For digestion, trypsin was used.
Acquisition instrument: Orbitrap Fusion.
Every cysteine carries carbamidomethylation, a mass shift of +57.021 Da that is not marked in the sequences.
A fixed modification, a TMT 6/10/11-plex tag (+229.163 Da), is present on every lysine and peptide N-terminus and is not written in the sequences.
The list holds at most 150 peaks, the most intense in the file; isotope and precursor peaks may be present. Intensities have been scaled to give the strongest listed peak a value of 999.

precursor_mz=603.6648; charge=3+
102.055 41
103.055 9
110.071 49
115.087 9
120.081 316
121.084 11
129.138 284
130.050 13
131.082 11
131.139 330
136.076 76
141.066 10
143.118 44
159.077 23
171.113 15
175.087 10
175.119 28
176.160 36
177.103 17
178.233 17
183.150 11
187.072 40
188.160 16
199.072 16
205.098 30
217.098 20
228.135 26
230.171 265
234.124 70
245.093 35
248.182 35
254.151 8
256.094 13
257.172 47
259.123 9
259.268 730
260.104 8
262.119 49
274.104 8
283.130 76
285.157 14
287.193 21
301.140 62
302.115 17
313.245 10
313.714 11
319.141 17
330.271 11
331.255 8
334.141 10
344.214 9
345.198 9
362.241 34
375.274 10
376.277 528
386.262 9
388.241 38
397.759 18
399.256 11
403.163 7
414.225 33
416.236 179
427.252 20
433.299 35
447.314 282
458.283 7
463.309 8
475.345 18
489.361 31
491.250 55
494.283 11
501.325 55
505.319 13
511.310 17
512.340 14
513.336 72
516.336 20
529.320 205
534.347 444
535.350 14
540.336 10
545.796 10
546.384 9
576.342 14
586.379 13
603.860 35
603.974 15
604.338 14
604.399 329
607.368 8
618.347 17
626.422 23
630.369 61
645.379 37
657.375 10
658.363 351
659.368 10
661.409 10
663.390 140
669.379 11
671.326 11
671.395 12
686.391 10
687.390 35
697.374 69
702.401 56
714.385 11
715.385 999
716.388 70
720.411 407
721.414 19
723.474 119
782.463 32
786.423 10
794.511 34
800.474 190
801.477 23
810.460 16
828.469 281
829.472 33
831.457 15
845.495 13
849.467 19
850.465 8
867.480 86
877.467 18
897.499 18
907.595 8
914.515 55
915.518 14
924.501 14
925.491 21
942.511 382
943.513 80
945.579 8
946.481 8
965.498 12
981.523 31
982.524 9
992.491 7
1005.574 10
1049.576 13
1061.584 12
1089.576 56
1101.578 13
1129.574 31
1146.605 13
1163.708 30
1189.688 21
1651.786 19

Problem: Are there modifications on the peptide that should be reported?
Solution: Nope.

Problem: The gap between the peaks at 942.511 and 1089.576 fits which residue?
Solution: With a residue mass of 147.068, phenylalanine (F) matches the gap of 147.065.

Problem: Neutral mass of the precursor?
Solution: Take the m/z, subtract 1.00728, multiply what remains by 3, and you get 1807.973 Da.

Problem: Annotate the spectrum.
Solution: 102.06: immonium E; 120.08: immonium F; 121.08: immonium F+i; 129.14: reporter; 131.08: int. SA-CO; 131.14: reporter; 141.07: int. SA-H2O; 143.12: int. GI-CO; 159.08: int. SA; 171.11: int. GI; 177.10: int. FG-CO; 187.07: int. EG; 205.10: int. FG; 228.14: int. IN; 230.17: tag ion; 234.12: int. NF-CO; 256.09: int. GES-H2O; 262.12: int. NF; 274.10: int. GES; 285.16: int. GIN; 287.19: b1; 319.14: int. NFG; 334.14: int. FGE; 376.28: y1; 388.24: a2; 416.24: b2; 447.31: y2; 501.33: a3; 511.31: b3-H2O; 516.34: y3-H2O; 529.32: b3; 534.35: y3; 535.35: y3+i; 630.37: a4; 645.38: y4-H2O; 658.36: b4; 659.37: b4+i; 663.39: y4; 687.39: a5; 702.40: y5-H2O; 715.39: b5; 716.39: b5+i; 720.41: y5; 721.41: y5+i; 800.47: a6; 801.48: a6+i; 810.46: b6-H2O; 828.47: b6; 829.47: b6+i; 849.47: y6-H2O; 850.47: y6-H2O+i; 867.48: y6; 914.52: a7; 915.52: a7+i; 924.50: b7-H2O; 925.49: b7-NH3; 942.51: b7; 943.51: b7+i; 981.52: y7; 982.52: y7+i; 1061.58: a8; 1089.58: b8; 1129.57: b9-NH3; 1146.61: b9

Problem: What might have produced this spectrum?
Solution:
1. GELEGINFGESAK 99%